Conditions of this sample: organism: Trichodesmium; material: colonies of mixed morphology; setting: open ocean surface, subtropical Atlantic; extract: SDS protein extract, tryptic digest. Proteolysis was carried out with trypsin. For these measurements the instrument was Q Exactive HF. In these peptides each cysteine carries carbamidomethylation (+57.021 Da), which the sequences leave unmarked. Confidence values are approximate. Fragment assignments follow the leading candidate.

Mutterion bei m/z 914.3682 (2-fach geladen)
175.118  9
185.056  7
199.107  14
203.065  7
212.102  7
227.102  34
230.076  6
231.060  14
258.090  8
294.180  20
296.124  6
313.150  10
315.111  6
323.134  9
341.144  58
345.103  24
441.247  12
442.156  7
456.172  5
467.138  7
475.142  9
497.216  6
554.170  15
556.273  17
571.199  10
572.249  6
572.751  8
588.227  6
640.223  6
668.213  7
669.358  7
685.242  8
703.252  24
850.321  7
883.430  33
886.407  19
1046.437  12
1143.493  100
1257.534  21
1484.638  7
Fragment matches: {"y9": 1143.493, "internal-NPE": 341.144, "internal-PE": 227.102, "b3": 345.103, "internal-PCGCID": 703.252, "y10": 1257.534, "y2": 294.180, "y7": 886.407, "y4": 556.273, "b5-NH3": 554.170, "internal-PE-CO": 199.107, "b2": 231.060, "y3": 441.247, "y8": 1046.437, "b5": 571.199, "internal-PCGC": 475.142, "internal-NPE-H2O": 323.134, "b6": 685.242, "internal-PC": 258.090, "y9++ 13C": 572.751, "b4": 442.156, "b6-NH3": 668.213, "internal-NP": 212.102, "y5": 669.358, "a2": 203.065, "internal-PCG": 315.111, "internal-PCGCI": 588.227, "y9++": 572.249, "internal-DN": 230.076, "internal-DNPE": 456.172}
Possible identities:
1. DDNPENPCGCIDFFK (prob. 0.99)
Modified residues: only the fixed ones; Formula: C77H110N20O28S2; Theoretical neutral mass: 1826.7240 Da; Matched intensity: 84%; Bonds covered: 11 of 14; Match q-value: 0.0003; Precursor neutral mass: 1826.722 Da